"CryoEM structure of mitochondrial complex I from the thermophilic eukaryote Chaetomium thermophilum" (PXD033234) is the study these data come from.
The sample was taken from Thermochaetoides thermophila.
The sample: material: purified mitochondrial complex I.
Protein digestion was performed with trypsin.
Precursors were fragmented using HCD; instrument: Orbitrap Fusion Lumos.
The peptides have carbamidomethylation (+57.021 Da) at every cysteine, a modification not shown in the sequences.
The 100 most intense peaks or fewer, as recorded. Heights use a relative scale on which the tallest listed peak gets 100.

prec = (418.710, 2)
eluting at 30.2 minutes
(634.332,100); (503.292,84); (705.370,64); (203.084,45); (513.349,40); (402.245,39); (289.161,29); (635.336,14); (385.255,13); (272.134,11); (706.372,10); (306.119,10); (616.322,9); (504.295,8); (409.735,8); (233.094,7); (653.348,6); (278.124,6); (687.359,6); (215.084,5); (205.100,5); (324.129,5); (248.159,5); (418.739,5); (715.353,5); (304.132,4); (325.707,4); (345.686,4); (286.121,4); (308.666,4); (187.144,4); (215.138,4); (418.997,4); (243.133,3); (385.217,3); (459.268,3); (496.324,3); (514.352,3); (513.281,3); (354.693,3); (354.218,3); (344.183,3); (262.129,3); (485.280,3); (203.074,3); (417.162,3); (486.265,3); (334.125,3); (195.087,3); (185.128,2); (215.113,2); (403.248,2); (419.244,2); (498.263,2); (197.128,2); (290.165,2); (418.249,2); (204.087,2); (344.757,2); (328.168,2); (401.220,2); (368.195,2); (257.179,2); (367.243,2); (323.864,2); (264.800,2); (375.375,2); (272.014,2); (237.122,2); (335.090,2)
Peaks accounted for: y3 at 289.16; y4 at 402.25; y5 at 503.29; y6 at 634.33; y7 at 705.37; b2 at 203.08; b3 at 334.13; y2-NH3 at 215.11; y3-NH3 at 272.13; y4-NH3 at 385.22; y5-H2O at 485.28; y5-NH3 at 486.27; y6-H2O at 616.32; y6-H2O(2+) at 308.67; y7-H2O at 687.36; y7-H2O(2+) at 344.18; TL-CO internal at 187.14; TL-H2O internal at 197.13; MT-CO internal at 205.10; MT-H2O internal at 215.08; TL internal at 215.14; MT internal at 233.09; AMT-H2O internal at 286.12; AMT internal at 304.13; b2 13C at 204.09; y3 13C at 290.17; y4 13C at 403.25; y5 13C at 504.30; y6 13C at 635.34; y7 13C at 706.37
Possible peptides: {"MAMTLGGR": "99%"}
Chemical formula: C33H61N11O10S2; Calculated monoisotopic mass: 835.4044 Da; Bonds covered: 5 of 7; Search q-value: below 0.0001; Protein: Mitochondrial respiratory chain complexes assembly protein rca1-like protein (CTHT_0029080, G0S820); Taxon: Chaetomium thermophilum